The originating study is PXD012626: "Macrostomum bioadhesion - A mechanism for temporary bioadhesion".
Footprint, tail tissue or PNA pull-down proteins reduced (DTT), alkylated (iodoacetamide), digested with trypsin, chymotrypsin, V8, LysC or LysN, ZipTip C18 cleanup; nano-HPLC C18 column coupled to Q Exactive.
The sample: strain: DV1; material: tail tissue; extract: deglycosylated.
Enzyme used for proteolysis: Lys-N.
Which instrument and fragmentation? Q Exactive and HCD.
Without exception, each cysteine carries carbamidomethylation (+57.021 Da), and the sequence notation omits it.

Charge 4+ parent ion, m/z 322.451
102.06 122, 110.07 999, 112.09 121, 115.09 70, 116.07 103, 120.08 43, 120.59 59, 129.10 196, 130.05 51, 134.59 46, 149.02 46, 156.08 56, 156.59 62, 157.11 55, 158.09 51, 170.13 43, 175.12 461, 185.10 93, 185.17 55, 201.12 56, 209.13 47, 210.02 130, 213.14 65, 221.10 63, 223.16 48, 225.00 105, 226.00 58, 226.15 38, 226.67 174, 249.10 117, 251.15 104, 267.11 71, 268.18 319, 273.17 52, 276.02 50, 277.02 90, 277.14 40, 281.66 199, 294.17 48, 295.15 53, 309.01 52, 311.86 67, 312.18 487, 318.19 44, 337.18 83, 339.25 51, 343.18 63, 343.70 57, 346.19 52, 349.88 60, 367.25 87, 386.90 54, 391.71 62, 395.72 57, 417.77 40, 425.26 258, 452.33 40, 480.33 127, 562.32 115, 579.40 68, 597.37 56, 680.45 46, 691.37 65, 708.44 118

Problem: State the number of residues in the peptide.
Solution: 10 amino acid residues.

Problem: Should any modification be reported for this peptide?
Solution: None to report.

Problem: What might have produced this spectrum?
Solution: KRVLVEHIHR
Estimated confidence: 0.99

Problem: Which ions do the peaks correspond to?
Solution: 102.06 = Imm-E, 110.07 = Imm-H, 112.09 = Imm-R-NH3, 134.59 = b2-NH3++, 156.59 = y2++, 157.11 = y1-H2O+, 158.09 = y1-NH3+, 175.12 = y1+, 213.14 = y3++, 223.16 = int. HI-CO, 249.10 = int. EH-H2O, 251.15 = int. HI, 267.11 = int. EH, 268.18 = b2-NH3+, 281.66 = y4++, 294.17 = y2-H2O+, 295.15 = y2-NH3+, 312.18 = y2+, 318.19 = precursor-NH3++++, 337.18 = y5-H2O++, 346.19 = y5++, 367.25 = b3-NH3+, 386.90 = y9+++, 395.72 = y6++, 425.26 = y3+, 480.33 = b4-NH3+, 562.32 = y4+, 579.40 = b5-NH3+, 691.37 = y5+, 708.44 = b6-NH3+

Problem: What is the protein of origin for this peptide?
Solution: Ribosomal protein L19 (A0A1I8I4W7), residues 1690 to 1699 (not unique: other genes encoding it, 1).

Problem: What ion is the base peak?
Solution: At m/z 110.07: Imm-H, corresponding to the immonium ion of histidine.